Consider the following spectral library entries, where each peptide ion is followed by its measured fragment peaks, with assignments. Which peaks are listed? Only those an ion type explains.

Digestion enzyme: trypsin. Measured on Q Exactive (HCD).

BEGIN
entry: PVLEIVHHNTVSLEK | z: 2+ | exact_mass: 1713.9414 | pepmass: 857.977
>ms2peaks
"110.072","9" H immonium
"129.102","22" y1-H2O
"130.087","8" y1-NH3
"147.113","29" y1
"169.134","59" a2
"197.128","71" b2
"243.135","20" LE internal
"258.145","38" y2-H2O
"276.155","37" y2
"310.213","43" b3
"356.219","8" LEI internal
"389.241","21" y3
"439.256","85" b4
"455.285","7" VLEI internal
"476.271","60" y4
"524.344","8" a5
"552.340","54" b5
"575.342","9" y5
"638.858","8" y11^2
"651.409","26" b6
"654.860","45" b12-H2O^2
"663.865","24" b12^2
"676.391","10" y6
"703.385","6" y12^2
"703.882","10" y12^2 iso1
"711.404","9" b13-H2O^2
"711.903","11" b13-NH3^2
"720.413","12" b13^2
"759.918","64" y13^2
"784.924","33" b14^2
"785.432","42" b14^2 iso1
"788.475","27" b7
"790.435","28" y7
"809.450","9" y14^2
"848.967","22" precursor-H2O^2
"849.474","40" precursor-NH3^2
"925.520","20" b8
"927.487","68" y8
"1039.572","8" b9
"1064.553","100" y9
"1163.617","45" y10
"1221.678","11" b11-H2O
"1239.697","21" b11
"1276.709","31" y11
"1405.751","28" y12
"1518.835","9" y13
"1519.845","10" y13 iso1
END
Match probability: 99%

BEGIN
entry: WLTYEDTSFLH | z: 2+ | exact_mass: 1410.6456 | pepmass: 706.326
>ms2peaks
"110.072","28" H immonium
"120.081","50" F immonium
"136.076","36" Y immonium
"156.077","57" y1
"159.092","57" W immonium
"215.139","11" LT internal
"269.161","18" y2
"272.176","100" a2
"300.171","32" b2
"401.222","12" b3
"416.222","9" y3
"503.261","9" y4
"604.316","19" y5
"719.332","12" y6
"830.353","8" y7-H2O
"848.379","18" y7
"1011.437","20" y8
"1112.489","53" y9
"1225.555","10" y10
END
Match probability: 99%

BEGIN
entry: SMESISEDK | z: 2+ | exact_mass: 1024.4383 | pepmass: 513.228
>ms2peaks
"102.056","25" E immonium
"104.054","11" M immonium
"129.103","38" y1-H2O
"130.087","17" y1-NH3
"147.113","33" y1
"191.085","100" a2
"219.080","40" b2
"244.131","9" y2-H2O
"262.140","22" y2
"478.216","44" y4
"591.301","10" y5
"678.332","47" y6
"789.367","27" y7-H2O
"807.376","81" y7
END
Match probability: 99%

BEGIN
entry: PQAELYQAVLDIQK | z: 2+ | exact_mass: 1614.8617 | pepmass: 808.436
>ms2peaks
"101.071","19" Q immonium
"129.103","30" y1-H2O
"130.087","12" y1-NH3
"136.076","34" Y immonium
"147.113","24" y1
"198.123","25" a2
"226.119","100" b2
"258.144","17" y2-NH3
"275.172","16" y2
"297.156","40" b3
"328.188","10" VLD internal
"388.258","17" y3
"426.199","34" b4
"503.284","18" y4
"539.284","16" b5
"616.369","23" y5
"715.444","13" y6
"786.479","20" y7
"897.505","9" y8-NH3
"901.445","12" b8
"914.534","13" y8
"1077.597","32" y9
"1190.692","14" y10
"1390.761","27" y12
"1391.769","28" y12 iso1
END
Match probability: 99%